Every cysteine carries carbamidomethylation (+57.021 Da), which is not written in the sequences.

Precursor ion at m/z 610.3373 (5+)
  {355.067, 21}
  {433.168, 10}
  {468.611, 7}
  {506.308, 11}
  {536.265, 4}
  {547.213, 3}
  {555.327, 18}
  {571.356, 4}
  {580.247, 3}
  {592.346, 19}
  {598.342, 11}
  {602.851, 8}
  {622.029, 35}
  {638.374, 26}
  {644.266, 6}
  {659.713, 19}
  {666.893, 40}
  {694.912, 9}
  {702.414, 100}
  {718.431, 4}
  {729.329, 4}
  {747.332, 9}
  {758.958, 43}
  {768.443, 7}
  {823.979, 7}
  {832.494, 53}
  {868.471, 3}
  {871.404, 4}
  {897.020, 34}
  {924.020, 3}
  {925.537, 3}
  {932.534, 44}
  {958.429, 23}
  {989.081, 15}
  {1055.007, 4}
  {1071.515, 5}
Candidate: ISNPYGDPNILAEFIAGQLKNRVSFRK
ID confidence: highly likely, 90%
Also possible: none
Mods: none | Formula: C138H219N39O39 | Calculated monoisotopic mass: 3046.6352 Da | Precursor error: +4.9 ppm | Explained intensity: 83% | Neutral mass: 3046.650 Da | Order not shown by the fragments: I1-D7, P8-N9, Q18-K27
Ions assigned: 702.41 is y(12)^2 | 832.49 is y(14)^2 | 932.53 is y(16)^2 | 758.96 is y(13)^2 | 666.89 is y(11)^2 | 622.03 is y(16)^3 | 897.02 is y(15)^2 | 638.37 is y(10)^2 | 958.43 is b(9) | 659.71 is y(17)^3 | 555.33 is y(14)^3 | 989.08 is y(17)^2 | 506.31 is y(13)^3 | 598.34 is y(15)^3 | 747.33 is b(7) | 468.61 is y(12)^3 | 823.98 is y(14)-17^2 | 644.27 is int(PYGDPN) | 1071.52 is b(10) | 729.33 is b(7)-18 | 924.02 is y(16)-17^2

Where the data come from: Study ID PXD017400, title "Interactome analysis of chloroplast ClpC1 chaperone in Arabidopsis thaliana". Species: Arabidopsis thaliana. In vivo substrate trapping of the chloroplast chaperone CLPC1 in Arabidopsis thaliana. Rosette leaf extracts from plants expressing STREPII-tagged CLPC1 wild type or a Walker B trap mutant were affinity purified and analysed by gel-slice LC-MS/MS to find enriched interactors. Experimental condition: material: rosette leaf, StrepTactin affinity eluate. Protease used: trypsin. The experiment used Q Exactive as its mass spectrometer.